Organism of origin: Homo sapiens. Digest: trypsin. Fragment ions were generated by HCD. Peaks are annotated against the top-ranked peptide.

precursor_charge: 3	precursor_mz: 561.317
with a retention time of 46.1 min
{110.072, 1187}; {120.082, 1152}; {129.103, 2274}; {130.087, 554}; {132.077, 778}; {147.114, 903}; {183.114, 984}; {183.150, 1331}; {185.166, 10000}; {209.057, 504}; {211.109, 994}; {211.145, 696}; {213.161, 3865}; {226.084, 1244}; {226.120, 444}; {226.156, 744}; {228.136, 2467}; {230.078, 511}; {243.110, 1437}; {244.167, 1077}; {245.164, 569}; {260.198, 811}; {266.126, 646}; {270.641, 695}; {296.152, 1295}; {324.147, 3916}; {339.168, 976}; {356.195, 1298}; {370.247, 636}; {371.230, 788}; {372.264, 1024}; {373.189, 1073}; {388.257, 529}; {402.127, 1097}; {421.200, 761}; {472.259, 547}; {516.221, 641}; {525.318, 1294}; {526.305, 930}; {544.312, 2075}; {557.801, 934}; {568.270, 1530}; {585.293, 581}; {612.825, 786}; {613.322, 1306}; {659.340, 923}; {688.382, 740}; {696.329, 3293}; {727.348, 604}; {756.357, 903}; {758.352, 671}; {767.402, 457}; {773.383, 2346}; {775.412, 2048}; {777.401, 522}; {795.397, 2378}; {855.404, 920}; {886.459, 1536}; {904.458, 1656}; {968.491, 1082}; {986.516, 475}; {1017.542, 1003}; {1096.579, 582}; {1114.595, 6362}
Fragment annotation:
110.072 → immonium H
129.103 → y1-H2O
130.087 → y1-NH3
147.114 → y1
183.150 → int. PL-CO
185.166 → a2
211.145 → int. PL
213.161 → b2
226.120 → int. QP
228.136 → int. LN
243.110 → int. NQ
260.198 → y2
266.126 → int. HQ
356.195 → int. LNQ
370.247 → y3-H2O
371.230 → y3-NH3
388.257 → y3
516.221 → int. SYHQ
525.318 → y4
557.801 → y9++
612.825 → y10-H2O++
613.322 → y10-NH3++
688.382 → y5
727.348 → int. PLQ(+0.98)SYH
775.412 → y6
904.458 → y7
1017.542 → y8
1096.579 → y9-H2O
1114.595 → y9
Sequence: LVLNQPLQ(+0.98)SYHQLK, 99%
Modified residues: deamidation on Q8 | Calculated monoisotopic mass: 1680.9199 Da | Intensity explained: 54% | Bond coverage: 10 of 13 | Species: Homo sapiens